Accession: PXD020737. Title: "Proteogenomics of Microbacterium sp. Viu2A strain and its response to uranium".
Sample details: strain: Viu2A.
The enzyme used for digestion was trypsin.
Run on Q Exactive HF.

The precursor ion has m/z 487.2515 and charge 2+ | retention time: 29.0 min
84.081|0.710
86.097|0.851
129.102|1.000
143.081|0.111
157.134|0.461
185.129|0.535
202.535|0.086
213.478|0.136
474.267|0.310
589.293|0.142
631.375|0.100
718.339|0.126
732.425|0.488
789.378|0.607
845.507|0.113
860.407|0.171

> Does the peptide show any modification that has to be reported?
No, none.

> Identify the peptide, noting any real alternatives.
LAAEDVAER
Assignment confidence: 99%
Other possibilities: -

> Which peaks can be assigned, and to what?
86.10 [imm(L/I)] | 789.38 [y7] | 185.13 [b2] | 157.13 [a2] | 474.27 [y4] | 860.41 [y8] | 589.29 [y5] | 718.34 [y6] | 143.08 [internal-AA]

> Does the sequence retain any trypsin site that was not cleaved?
Zero.